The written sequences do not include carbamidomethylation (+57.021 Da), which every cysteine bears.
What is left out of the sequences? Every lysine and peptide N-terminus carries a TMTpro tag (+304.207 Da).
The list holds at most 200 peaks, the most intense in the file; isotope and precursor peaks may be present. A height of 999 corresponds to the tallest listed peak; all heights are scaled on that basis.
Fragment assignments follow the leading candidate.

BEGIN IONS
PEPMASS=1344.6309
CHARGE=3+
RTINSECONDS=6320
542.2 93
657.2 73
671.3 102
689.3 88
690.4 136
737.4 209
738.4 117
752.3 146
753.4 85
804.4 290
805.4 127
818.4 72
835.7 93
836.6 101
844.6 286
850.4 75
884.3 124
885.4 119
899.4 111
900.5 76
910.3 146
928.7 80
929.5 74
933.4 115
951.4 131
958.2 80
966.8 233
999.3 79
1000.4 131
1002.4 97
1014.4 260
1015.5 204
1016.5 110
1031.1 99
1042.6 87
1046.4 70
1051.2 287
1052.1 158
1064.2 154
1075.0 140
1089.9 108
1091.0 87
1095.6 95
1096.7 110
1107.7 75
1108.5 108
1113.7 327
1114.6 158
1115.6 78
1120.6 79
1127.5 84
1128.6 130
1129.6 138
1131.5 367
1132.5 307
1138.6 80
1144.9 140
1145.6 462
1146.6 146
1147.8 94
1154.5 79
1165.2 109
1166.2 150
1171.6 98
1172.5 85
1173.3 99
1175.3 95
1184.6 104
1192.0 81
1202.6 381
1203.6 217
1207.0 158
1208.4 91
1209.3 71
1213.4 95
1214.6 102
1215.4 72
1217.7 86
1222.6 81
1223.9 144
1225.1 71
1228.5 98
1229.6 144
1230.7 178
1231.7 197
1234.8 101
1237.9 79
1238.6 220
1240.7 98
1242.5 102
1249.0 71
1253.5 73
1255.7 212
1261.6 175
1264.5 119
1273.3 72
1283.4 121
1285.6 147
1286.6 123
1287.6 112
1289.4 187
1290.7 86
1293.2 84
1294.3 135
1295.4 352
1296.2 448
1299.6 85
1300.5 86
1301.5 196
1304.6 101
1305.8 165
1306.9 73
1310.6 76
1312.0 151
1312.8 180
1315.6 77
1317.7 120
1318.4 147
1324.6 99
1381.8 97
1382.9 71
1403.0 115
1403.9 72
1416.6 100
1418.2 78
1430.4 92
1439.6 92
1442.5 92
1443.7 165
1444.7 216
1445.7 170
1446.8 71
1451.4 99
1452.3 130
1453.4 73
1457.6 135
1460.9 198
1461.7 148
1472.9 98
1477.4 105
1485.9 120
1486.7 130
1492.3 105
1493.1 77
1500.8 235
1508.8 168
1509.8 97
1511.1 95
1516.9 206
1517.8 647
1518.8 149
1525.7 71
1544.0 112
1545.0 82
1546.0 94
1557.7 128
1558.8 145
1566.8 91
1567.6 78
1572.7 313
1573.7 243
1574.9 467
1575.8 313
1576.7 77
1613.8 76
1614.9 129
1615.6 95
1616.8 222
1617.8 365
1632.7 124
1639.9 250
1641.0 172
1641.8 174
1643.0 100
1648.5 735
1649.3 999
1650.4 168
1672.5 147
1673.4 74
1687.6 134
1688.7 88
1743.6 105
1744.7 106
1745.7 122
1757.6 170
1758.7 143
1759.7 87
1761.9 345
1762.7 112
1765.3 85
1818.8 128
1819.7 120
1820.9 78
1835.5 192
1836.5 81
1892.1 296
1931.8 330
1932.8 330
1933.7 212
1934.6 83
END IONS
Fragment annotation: 690.4 -> b4 | 737.4 -> y6 | 738.4 -> y6 M+1 | 804.4 -> b5 | 805.4 -> b5 M+1 | 884.3 -> y7 | 999.3 -> y8 | 1002.4 -> b7 | 1131.5 -> b8 | 1132.5 -> b8 M+1 | 1145.6 -> b18 2+ | 1202.6 -> b9 | 1203.6 -> b9 M+1 | 1213.4 -> y10 | 1238.6 -> b20 2+ | 1296.2 -> b21 2+ | 1315.6 -> b22-H2O 2+ | 1324.6 -> b22 2+ | 1381.8 -> b23 2+ | 1444.7 -> b11 | 1445.7 -> b11 M+1 | 1460.9 -> b25 2+ | 1572.7 -> b12 | 1573.7 -> b12 M+1 | 1574.9 -> b27 2+ | 1648.5 -> b28 2+ | 1687.6 -> b13 or b29-H2O 2+
ID: SLGQNPTEAELQDM(ox)INEVDADGNGTIDFPEFLTM (confidence 0.80); SLGQNPTEAELQDMINEVDADGNGTIDFPEFLTM(ox) (confidence 0.10)
Taxon: Homo sapiens
Measured neutral mass: 4030.871 Da

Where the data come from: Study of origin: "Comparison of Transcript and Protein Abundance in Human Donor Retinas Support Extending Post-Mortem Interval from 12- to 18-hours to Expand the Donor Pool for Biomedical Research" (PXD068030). Sample: Homo sapiens. Digestion was done with trypsin. Data were collected with CID fragmentation on Orbitrap Eclipse. Fragment m/z values are accurate only to about 0.5.